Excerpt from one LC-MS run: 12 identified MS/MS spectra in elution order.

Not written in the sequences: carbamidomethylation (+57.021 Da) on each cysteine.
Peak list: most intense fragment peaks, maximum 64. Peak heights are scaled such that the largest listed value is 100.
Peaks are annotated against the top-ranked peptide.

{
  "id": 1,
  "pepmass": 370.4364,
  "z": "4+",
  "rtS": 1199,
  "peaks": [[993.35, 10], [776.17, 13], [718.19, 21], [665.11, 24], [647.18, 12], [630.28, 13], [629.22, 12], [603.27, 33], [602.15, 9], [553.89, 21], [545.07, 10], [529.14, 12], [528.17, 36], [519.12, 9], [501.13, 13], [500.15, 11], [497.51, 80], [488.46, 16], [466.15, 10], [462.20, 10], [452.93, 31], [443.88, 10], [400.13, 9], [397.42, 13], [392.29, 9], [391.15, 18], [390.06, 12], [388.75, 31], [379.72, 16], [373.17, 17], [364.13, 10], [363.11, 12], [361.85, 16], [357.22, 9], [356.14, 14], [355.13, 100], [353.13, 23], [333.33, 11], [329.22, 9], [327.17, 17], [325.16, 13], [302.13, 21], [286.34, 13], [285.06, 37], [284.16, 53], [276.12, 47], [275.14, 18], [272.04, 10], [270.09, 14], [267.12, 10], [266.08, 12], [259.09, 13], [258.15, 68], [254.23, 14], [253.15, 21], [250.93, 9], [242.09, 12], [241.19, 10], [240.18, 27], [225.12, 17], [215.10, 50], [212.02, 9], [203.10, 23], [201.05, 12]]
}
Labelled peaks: {"y2 +EK": 276.12, "y3 +D": 391.15, "y4 +H": 528.17, "y6++ +QH": 397.42, "y7++ +E": 462.20, "y8 +A": 993.35, "y8++": 497.51, "y9++ +I": 553.89, "b2 +TL": 215.10, "b3 +S": 302.13, "b4 +A": 373.17, "y2-H2O": 258.15, "b3-H2O": 284.16, "b4-H2O": 355.13, "b4-H2O M+1": 356.14, "y4 M+1": 529.14}
Sequence: TLSAIAEQHHDEK [firm]
PTMs: none | Calculated mass: 1477.7161 Da | From protein: Proline--tRNA ligase (proS, O31755) | Taxon: Bacillus subtilis | Precursor neutral mass: 1477.716 Da

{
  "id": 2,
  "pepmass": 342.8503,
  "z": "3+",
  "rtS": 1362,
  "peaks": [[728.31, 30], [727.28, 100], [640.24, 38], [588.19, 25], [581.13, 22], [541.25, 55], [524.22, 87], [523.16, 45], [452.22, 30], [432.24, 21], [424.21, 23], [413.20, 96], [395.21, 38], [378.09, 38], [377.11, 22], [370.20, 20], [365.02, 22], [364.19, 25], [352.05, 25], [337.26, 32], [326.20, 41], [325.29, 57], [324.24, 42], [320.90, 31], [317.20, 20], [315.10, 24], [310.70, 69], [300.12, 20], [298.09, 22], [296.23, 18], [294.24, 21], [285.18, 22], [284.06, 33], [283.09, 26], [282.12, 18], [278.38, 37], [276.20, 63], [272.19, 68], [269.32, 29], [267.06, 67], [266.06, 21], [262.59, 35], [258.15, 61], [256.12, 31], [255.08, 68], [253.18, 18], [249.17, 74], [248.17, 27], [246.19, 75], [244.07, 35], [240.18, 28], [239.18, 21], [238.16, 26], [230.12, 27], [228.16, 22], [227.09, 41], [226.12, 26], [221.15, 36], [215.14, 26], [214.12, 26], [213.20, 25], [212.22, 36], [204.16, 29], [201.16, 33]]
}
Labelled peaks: {"y2 +EK": 276.20, "y3 +H": 413.20, "y4 +Q": 541.25, "y5 +V": 640.24, "y5++": 320.90, "y6 +S": 727.28, "y6++": 364.19, "b2 +WI": 300.12, "b4++ +SV": 244.07, "b2-H2O": 282.12, "a2": 272.19, "y6 M+1": 728.31}
Sequence: WISVQHEK [firm]
PTMs: none | Calculated mass: 1025.5294 Da | From protein: Benzaldehyde dehydrogenase YfmT (yfmT, O06478) | Taxon: Bacillus subtilis | Precursor neutral mass: 1025.529 Da

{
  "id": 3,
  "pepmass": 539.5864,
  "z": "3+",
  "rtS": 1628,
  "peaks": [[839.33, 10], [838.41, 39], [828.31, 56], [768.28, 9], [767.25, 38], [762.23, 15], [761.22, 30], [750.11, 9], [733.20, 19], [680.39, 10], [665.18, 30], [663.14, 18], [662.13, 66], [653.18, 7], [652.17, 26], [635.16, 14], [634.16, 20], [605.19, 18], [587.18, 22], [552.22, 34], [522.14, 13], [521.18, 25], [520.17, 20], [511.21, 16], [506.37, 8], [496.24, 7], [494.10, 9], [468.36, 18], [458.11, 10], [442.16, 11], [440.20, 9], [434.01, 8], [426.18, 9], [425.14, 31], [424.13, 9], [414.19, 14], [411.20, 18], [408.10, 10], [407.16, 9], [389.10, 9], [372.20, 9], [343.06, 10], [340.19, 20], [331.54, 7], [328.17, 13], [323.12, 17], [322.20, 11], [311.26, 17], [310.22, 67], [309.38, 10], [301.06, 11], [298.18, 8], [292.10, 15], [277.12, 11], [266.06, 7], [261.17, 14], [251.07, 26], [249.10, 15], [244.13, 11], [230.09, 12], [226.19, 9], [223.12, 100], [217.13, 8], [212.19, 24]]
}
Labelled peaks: {"y2 +YK": 310.22, "y3 +D": 425.14, "y5 +NI": 652.17, "y6 +D": 767.25, "y7 +A": 838.41, "b2 +ES": 217.13, "y2-H2O": 292.10, "y3-H2O": 407.16, "b4-H2O": 442.16, "b5-H2O": 605.19, "b6-H2O": 662.13, "y3 M+1": 426.18, "y5 M+1": 653.18, "b6-H2O M+1": 663.14, "y6 M+1": 768.28, "y7 M+1": 839.33}
Sequence: ESDKYGVADNIDYK [firm]
PTMs: none | Calculated mass: 1615.7366 Da | From protein: Sublancin immunity protein SunI (sunI, O31989) | Taxon: Bacillus subtilis | Precursor neutral mass: 1615.737 Da

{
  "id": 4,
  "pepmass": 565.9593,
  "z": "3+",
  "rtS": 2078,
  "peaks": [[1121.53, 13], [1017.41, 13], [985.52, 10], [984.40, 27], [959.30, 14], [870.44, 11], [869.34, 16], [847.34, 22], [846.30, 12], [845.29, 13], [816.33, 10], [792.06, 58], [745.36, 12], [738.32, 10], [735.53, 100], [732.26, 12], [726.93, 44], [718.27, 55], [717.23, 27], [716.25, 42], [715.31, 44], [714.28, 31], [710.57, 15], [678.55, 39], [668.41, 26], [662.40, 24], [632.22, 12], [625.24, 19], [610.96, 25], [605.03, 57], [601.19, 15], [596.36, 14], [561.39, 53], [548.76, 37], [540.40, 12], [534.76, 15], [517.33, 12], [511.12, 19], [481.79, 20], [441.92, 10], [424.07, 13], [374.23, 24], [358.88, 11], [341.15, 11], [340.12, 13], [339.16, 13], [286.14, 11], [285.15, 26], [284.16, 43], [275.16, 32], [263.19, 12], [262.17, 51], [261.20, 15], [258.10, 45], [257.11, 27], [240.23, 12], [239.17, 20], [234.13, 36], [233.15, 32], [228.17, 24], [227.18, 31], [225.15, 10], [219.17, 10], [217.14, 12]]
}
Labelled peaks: {"y2 +QK": 275.16, "y3 +V": 374.23, "y4 +H": 511.12, "y5 +N": 625.24, "y6 +I": 738.32, "y7 +M": 869.34, "y8 +D": 984.40, "y9 +H": 1121.53, "y9++": 561.39, "y10++ +S": 605.03, "y11++ +F": 678.55, "y12++ +N": 735.53, "y13++ +L": 792.06, "b2 +LL": 227.18, "y2-H2O": 257.11, "y7 M+1": 870.44, "y8 M+1": 985.52}
Sequence: LLNFSHDMINHVQK [firm]
PTMs: none | Calculated mass: 1694.8563 Da | From protein: Uncharacterized protein YaaN (yaaN, P37535) | Taxon: Bacillus subtilis | Precursor neutral mass: 1694.856 Da

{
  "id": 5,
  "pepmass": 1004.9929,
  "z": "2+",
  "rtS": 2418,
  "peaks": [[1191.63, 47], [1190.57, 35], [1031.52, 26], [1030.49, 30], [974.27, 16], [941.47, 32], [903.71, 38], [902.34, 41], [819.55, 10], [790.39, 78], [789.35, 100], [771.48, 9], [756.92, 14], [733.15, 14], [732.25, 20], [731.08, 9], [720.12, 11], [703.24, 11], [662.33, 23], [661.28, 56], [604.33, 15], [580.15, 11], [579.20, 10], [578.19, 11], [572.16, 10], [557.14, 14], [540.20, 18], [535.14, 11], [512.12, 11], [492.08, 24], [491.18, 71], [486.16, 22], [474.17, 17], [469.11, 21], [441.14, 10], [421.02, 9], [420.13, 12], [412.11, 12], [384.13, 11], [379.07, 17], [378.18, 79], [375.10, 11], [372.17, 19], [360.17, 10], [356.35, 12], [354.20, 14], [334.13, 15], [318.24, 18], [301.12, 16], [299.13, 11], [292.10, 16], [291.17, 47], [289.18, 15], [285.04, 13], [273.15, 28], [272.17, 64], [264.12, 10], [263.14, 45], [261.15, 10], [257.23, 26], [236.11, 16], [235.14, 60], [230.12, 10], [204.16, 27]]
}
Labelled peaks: {"y2 +GK": 204.16, "y3 +S": 291.17, "y4 +S": 378.18, "y5 +L": 491.18, "y6 +I": 604.33, "y7 +G": 661.28, "y8 +A": 732.25, "y9 +G": 789.35, "y10 +I": 902.34, "y12 +GA": 1030.49, "y13 +C": 1190.57, "b2 +VY": 263.14, "b3 +A": 334.13, "y4-H2O": 360.17, "y5-NH3": 474.17, "b8-NH3": 731.08, "a2": 235.14, "a5": 420.13, "a8": 720.12, "y4 M+1": 379.07, "y5 M+1": 492.08, "y7 M+1": 662.33}
Sequence: VYAGGADNACGAIGAGILSSGK [firm]
PTMs: only the fixed ones | Calculated mass: 2007.9684 Da | From protein: Xylulose kinase (xylB, P39211) | Taxon: Bacillus subtilis | Precursor neutral mass: 2007.971 Da

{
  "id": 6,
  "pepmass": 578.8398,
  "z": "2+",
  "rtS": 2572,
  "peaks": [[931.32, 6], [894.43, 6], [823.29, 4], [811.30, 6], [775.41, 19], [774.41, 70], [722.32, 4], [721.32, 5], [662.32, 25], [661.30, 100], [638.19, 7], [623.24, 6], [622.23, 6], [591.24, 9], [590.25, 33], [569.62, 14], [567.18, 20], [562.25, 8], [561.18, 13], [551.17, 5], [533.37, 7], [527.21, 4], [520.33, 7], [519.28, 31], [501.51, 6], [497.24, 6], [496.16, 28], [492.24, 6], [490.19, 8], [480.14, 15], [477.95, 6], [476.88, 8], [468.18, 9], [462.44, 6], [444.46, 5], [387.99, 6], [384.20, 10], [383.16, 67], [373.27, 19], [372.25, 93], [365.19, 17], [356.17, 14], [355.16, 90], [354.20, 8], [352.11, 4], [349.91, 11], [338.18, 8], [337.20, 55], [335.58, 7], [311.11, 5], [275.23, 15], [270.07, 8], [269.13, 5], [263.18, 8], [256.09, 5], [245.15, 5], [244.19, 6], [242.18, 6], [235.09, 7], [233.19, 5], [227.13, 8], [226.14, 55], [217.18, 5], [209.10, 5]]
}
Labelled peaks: {"y2 +KK": 275.23, "y3 +P": 372.25, "y4 +F": 519.28, "y5 +A": 590.25, "y6 +A": 661.30, "y7 +L": 774.41, "b3 +(-17.03)-QGT": 270.07, "b4 +I": 383.16, "b5 +L": 496.16, "b6 +A": 567.18, "b7 +A": 638.19, "y3-H2O": 354.20, "b4-H2O": 365.19, "a3": 242.18, "a5": 468.18, "a4 or y3-NH3": 355.16, "parent-H2O++": 569.62, "y3 M+1": 373.27, "b4 M+1": 384.20, "b5 M+1": 497.24, "y4 M+1": 520.33, "y5 M+1": 591.24, "y6 M+1": 662.32, "y7 M+1": 775.41}
Sequence: (-17.03)-QGTILAAFPKK [firm]
PTMs: cyclisation to pyroglutamate on the N-terminus | Calculated mass: 1155.6652 Da | From protein: Large ribosomal subunit protein uL24 (rplX, P0CI78) | Taxon: Bacillus subtilis | Precursor neutral mass: 1155.665 Da

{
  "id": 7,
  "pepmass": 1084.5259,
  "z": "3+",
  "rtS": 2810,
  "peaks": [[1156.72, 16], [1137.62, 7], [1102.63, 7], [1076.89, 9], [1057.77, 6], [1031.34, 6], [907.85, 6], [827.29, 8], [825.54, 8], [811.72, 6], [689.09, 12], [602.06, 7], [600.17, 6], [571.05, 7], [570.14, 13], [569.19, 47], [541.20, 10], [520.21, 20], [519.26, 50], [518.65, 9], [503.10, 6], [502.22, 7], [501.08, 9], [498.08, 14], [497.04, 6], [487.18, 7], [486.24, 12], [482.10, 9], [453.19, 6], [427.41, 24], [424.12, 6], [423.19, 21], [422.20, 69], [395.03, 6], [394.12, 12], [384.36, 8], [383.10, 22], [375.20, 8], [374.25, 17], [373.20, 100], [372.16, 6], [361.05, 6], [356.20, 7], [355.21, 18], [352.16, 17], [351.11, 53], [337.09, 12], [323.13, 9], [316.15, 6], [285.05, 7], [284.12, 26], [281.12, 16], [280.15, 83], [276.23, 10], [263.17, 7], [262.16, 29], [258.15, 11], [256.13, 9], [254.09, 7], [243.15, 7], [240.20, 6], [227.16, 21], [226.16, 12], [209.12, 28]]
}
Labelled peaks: {"y3 +PEK": 373.20, "y4 +I": 486.24, "b3 +AAH": 280.15, "b4 +A": 351.11, "b5 +A": 422.20, "y2-H2O": 258.15, "y3-H2O": 355.21, "b3-H2O": 262.16, "a4": 323.13, "y2 or b6-H2O++": 276.23, "b6 or b15+++": 569.19, "b4 M+1": 352.16, "y3 M+1": 374.25, "b5 M+1": 423.19}
Sequence: AAHAAFPWVVTWDDHEVENNYANKIPEK [good]
PTMs: none | Calculated mass: 3250.5472 Da | From protein: Alkaline phosphatase D (phoD, P42251) | Taxon: Bacillus subtilis | Precursor neutral mass: 3250.556 Da

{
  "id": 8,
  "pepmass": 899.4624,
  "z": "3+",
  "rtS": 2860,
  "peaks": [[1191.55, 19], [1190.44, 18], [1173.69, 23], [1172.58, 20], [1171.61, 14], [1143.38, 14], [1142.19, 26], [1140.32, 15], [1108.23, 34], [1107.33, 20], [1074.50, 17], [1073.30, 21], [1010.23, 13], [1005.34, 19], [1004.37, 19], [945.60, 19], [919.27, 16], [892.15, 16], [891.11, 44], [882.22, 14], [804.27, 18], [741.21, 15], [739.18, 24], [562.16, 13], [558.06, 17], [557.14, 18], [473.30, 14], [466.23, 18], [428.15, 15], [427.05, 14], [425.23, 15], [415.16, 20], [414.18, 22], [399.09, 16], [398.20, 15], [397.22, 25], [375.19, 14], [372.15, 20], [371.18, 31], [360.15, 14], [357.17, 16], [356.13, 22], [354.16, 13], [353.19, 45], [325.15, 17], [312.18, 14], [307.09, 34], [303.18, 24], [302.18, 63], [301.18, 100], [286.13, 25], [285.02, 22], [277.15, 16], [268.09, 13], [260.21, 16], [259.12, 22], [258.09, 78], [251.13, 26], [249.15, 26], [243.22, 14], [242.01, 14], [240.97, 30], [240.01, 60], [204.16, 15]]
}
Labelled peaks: {"y2 +CK": 307.09, "y4 +HL": 557.14, "y6 +SC": 804.27, "y8 +SI": 1004.37, "y9 +W": 1190.44, "y18++": 1107.33, "b2 +EQ": 258.09, "b3 +L": 371.18, "y9-H2O": 1172.58, "b2-H2O": 240.01, "b3-H2O": 353.19, "b4-H2O": 466.23, "b3-H2O M+1": 354.16}
Sequence: EQLIGEKPTLIHFWSISCHLCK [good]
PTMs: only the fixed ones | Calculated mass: 2695.3614 Da | From protein: Thiol-disulfide oxidoreductase YkuV (ykuV, O31699) | Taxon: Bacillus subtilis | Precursor neutral mass: 2695.365 Da

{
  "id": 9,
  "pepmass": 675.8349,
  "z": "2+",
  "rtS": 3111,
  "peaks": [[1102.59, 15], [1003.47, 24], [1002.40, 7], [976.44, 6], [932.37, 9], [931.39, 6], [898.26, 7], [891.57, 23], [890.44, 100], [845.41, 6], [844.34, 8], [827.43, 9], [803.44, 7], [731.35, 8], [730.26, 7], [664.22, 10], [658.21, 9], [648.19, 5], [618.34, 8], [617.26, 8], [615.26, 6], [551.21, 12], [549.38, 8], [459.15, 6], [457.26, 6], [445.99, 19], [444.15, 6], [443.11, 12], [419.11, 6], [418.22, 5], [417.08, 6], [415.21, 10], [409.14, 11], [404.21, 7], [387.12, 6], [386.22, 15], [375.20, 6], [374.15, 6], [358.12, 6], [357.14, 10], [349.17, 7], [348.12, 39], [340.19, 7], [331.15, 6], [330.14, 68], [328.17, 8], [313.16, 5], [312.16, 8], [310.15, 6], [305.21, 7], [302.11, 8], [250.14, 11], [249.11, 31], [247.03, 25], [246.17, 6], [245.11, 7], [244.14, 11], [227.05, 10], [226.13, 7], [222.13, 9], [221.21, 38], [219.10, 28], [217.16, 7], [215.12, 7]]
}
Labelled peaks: {"y3 +QEK": 404.21, "y4 +F": 551.21, "y5 +L": 664.22, "y7 +PE": 890.44, "y7++": 445.99, "y8 +I": 1003.47, "y10++ +MT": 618.34, "b2 +DM": 247.03, "b3 +T": 348.12, "y3-H2O": 386.22, "b3-H2O": 330.14, "b4-H2O": 443.11, "a2": 219.10, "y7 M+1": 891.57}
Sequence: DMTIPELFQEK [firm]
PTMs: none | Calculated mass: 1349.6537 Da | From protein: Surfactin synthase subunit 1 (srfAA, P27206) | Taxon: Bacillus subtilis | Precursor neutral mass: 1349.655 Da

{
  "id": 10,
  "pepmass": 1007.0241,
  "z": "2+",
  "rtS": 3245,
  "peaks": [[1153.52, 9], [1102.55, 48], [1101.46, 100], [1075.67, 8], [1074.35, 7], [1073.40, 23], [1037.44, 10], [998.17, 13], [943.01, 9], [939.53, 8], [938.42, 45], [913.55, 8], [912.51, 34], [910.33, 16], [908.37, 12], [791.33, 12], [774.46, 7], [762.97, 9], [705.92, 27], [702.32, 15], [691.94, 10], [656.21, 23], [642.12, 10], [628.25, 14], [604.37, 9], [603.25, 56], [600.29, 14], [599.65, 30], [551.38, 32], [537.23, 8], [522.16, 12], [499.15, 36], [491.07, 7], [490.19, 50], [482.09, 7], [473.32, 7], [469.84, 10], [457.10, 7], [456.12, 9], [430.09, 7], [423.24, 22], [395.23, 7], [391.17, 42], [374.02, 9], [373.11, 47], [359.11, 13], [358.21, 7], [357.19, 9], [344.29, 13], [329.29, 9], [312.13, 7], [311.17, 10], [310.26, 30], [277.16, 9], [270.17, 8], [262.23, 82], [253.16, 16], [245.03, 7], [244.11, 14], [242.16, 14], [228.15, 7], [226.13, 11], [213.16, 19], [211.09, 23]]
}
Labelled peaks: {"y2 +DK": 262.23, "y3 +E": 391.17, "y4 +V": 490.19, "y5 +L": 603.25, "y6 +V": 702.32, "y8 +PL": 912.51, "y9 +Y": 1075.67, "b2 +IR": 270.17, "b4 +ND": 499.15, "b5 +E": 628.25, "b6 +Y": 791.33, "b7 +F": 938.42, "b8 +Y": 1101.46, "b8++": 551.38, "b11++ +PLV": 705.92, "y2-H2O": 244.11, "y3-H2O": 373.11, "y4-NH3": 473.32, "b2-NH3": 253.16, "b4-NH3": 482.09, "b6-NH3": 774.46, "a2": 242.16, "a5": 600.29, "a7": 910.33, "parent-H2O++": 998.17, "y3-H2O M+1": 374.02, "y4 M+1": 491.07, "y5 M+1": 604.37, "y8 M+1": 913.55, "b7 M+1": 939.53, "b8 M+1": 1102.55}
Sequence: IRNDEYFYPLVLVEDK [firm]
PTMs: none | Calculated mass: 2012.0255 Da | From protein: Putative disulfide oxidoreductase YuzD (yuzD, O32118) | Taxon: Bacillus subtilis | Precursor neutral mass: 2012.034 Da

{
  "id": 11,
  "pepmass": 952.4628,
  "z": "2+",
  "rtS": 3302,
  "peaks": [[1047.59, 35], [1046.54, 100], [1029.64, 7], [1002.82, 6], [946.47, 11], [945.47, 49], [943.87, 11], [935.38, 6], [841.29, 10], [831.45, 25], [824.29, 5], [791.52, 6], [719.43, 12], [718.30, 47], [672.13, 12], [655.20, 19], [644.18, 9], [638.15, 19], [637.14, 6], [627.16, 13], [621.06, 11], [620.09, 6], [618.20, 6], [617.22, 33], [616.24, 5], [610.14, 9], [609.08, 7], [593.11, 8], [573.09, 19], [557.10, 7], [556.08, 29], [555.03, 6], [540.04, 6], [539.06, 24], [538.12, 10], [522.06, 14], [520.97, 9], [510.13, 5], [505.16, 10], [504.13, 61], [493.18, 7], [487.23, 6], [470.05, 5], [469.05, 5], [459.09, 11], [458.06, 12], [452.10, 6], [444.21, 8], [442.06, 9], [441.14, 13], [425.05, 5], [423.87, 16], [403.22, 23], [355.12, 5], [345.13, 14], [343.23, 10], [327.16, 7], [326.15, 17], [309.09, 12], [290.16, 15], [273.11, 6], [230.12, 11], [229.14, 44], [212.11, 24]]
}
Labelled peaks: {"y2 +DR": 290.16, "y3 +L": 403.22, "y4 +T": 504.13, "y5 +L": 617.22, "y6 +T": 718.30, "y7 +L": 831.45, "y8 +N": 945.47, "y9 +T": 1046.54, "b2 +NN": 229.14, "b4 +ND": 458.06, "b5 +D": 573.09, "b6 +V": 672.13, "y2-NH3": 273.11, "y4-NH3": 487.23, "b2-NH3": 212.11, "b3-NH3": 326.15, "b4-NH3": 441.14, "b5-H2O": 555.03, "b5-NH3": 556.08, "b6-NH3": 655.20, "b7-NH3": 841.29, "a6": 644.18, "y4 M+1": 505.16, "b5-NH3 M+1": 557.10, "y5 M+1": 618.20, "y6 M+1": 719.43, "y8 M+1": 946.47, "y9 M+1": 1047.59}
Sequence: NNNDDVWTNLTLTLDR [firm]
PTMs: none | Calculated mass: 1902.9072 Da | From protein: Immunity protein YezG (yezG, C0H3X4) | Taxon: Bacillus subtilis | Precursor neutral mass: 1902.911 Da

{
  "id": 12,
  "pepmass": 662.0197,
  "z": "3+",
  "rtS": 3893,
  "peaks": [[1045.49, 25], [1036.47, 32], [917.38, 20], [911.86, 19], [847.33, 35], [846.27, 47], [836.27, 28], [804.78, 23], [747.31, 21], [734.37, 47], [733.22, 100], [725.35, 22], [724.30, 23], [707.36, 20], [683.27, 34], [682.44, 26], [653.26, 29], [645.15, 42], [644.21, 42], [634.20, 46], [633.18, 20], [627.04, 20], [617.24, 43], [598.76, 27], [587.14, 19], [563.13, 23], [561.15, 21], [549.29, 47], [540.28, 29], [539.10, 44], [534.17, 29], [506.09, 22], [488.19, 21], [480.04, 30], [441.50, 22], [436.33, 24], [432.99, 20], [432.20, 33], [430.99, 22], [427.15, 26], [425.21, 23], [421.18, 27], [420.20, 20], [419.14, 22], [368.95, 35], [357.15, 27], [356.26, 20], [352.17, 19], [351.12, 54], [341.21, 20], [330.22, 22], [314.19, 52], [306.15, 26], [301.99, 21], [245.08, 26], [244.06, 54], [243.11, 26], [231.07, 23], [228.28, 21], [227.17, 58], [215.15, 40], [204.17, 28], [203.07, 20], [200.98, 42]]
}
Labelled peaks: {"y3 +WVK": 432.20, "y4 +E": 561.15, "y6 +GD": 733.22, "y7 +I": 846.27, "y8 +A": 917.38, "b8": 724.30, "b9++ +I": 419.14, "b11++ +TE": 534.17, "b8-NH3": 707.36, "b13-H2O++": 617.24, "a5": 425.21, "y6 M+1": 734.37}
Sequence: ANPGLSAIITEAIGDEWVK [good]
PTMs: none | Calculated mass: 1983.0313 Da | From protein: Glycogen phosphorylase (glgP, P39123) | Taxon: Bacillus subtilis | Precursor neutral mass: 1983.037 Da

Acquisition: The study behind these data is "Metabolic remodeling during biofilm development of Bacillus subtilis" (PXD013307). Biological source: Bacillus subtilis subsp. subtilis NCIB 3610 = ATCC 6051 = DSM 10. The sample: strain: NCIB 3610; material: pellicle biofilm cells; time: 28 h. Digestion of the proteins employed trypsin. Which fragmentation method? HCD. The fragment scans are low resolution (about ±0.5 m/z).